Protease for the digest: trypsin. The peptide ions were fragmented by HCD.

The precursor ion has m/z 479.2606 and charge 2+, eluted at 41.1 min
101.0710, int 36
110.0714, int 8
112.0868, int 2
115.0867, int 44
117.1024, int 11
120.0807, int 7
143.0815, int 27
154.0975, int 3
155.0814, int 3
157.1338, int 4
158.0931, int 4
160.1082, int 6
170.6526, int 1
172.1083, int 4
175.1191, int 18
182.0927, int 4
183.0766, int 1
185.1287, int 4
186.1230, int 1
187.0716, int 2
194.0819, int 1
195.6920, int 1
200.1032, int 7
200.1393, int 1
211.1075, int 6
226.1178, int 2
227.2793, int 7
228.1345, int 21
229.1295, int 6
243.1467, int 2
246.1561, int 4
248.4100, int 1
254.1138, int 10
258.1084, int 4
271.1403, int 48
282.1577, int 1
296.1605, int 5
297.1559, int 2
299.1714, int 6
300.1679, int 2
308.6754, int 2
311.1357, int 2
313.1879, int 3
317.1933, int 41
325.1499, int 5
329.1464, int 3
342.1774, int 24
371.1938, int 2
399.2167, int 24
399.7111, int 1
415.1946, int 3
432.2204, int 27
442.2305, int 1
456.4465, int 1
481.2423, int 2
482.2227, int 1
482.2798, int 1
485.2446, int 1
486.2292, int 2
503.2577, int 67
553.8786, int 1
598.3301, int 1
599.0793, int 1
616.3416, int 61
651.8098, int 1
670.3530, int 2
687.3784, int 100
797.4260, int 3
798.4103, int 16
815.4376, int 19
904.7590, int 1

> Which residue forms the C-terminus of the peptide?
Arginine [R].

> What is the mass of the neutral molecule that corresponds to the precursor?
With 1.00728 as the proton mass, (m/z − 1.00728) × 2 = 956.507 Da.

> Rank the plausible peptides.
1. (+43.01)-VQALADAAR (prob. 85%)

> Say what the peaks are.
m/z 175.1191: y1
m/z 246.1561: y2
m/z 317.1933: y3
m/z 432.2204: y4
m/z 503.2577: y5
m/z 616.3416: y6
m/z 308.6754: y6^2
m/z 687.3784: y7
m/z 815.4376: y8
m/z 143.0815: b1
m/z 271.1403: b2
m/z 342.1774: b3
m/z 158.0931: y1-NH3
m/z 229.1295: y2-NH3
m/z 300.1679: y3-NH3
m/z 415.1946: y4-NH3
m/z 485.2446: y5-H2O
m/z 486.2292: y5-NH3
m/z 598.3301: y6-H2O
m/z 670.3530: y7-NH3
m/z 797.4260: y8-H2O
m/z 798.4103: y8-NH3
m/z 399.2167: y8-H2O^2
m/z 399.7111: y8-NH3^2
m/z 254.1138: b2-NH3
m/z 325.1499: b3-NH3
m/z 115.0867: a1
m/z 243.1467: a2
m/z 157.1338: AL-CO internal
m/z 172.1083: QA-CO internal
m/z 185.1287: AL internal
m/z 187.0716: AD internal
m/z 200.1032: QA internal
m/z 258.1084: ADA internal
m/z 313.1879: QAL internal
m/z 329.1464: ADAA internal
m/z 371.1938: ALAD internal
m/z 101.0710: immonium Q
m/z 112.0868: immonium R-NH3

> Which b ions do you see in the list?
b1, b2 and b3.

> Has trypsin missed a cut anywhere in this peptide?
No.

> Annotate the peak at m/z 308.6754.
The annotation at m/z 308.6754 is y6^2, which stands for the last 6 residues (LADAAR), charge 2+.